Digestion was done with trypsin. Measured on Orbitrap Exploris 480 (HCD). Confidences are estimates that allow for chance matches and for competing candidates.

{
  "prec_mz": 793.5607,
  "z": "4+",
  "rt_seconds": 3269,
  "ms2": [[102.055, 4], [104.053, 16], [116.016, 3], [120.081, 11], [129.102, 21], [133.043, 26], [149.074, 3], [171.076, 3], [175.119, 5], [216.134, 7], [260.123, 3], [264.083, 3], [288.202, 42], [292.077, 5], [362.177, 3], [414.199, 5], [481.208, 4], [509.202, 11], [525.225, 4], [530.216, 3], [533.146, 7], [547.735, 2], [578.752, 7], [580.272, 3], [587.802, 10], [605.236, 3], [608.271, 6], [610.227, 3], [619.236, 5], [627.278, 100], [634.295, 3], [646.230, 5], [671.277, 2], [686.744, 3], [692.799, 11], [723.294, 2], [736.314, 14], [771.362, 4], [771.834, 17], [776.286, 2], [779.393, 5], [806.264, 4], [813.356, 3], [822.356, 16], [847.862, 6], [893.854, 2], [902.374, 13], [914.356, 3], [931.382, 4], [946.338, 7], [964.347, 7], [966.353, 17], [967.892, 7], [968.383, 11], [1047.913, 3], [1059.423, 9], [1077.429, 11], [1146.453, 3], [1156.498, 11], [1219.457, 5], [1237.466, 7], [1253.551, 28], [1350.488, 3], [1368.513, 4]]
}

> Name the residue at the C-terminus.
Arginine, R.

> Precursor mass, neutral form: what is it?
The m/z less the proton mass (1.00728), all multiplied by 4, is 3170.214 Da.

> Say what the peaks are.
102.055 is a1 | 104.053 is immonium M | 133.043 is immonium C(cam) | 175.119 is y1 | 216.134 is int. SK | 260.123 is int. TAS | 264.083 is int. C[Carbamidomethyl]M-CO | 288.202 is y2 | 292.077 is int. C[Carbamidomethyl]M | 414.199 is b4-H2O | 530.216 is b9-H2O^2 | 533.146 is int. PC[Carbamidomethyl]C[Carbamidomethyl]D | 578.752 is y9^2 | 610.227 is b10-H2O^2 | 619.236 is b10^2 | 627.278 is y10^2 | 634.295 is y5 | 646.230 is int. PC[Carbamidomethyl]C[Carbamidomethyl]DL | 671.277 is b6-H2O | 692.799 is y11^2 | 736.314 is y12^2 | 771.362 is y6 | 771.834 is y13^2 | 806.264 is int. PC[Carbamidomethyl]C[Carbamidomethyl]DLC[Carbamidomethyl] | 813.356 is y14-H2O^2 | 822.356 is y14^2 | 893.854 is y15-NH3^2 | 902.374 is y15^2 | 914.356 is y7-NH3 | 931.382 is y7 | 946.338 is b8-H2O | 964.347 is b8 | 967.892 is y16^2 | 1047.913 is y17^2 | 1059.423 is b9-H2O | 1077.429 is b9 | 1156.498 is y9 | 1219.457 is b10-H2O | 1237.466 is b10 | 1253.551 is y10 | 1350.488 is b11-H2O | 1368.513 is b11

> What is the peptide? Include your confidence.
{"ESSKPC[Carbamidomethyl]C[Carbamidomethyl]DLC[Carbamidomethyl]MC[Carbamidomethyl]TASMPPQC[Carbamidomethyl]HC[Carbamidomethyl]ADIR": 0.99}

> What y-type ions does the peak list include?
y1, y2, y5, y6, y7, y9, y10, y11, y12, y13, y14, y15, y16 and y17.

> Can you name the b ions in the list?
b8, b9, b10 and b11.

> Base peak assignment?
The ion y10^2 gives the peak at m/z 627.278; it corresponds to the last 10 residues (PPQCHCADIR), charge 2+.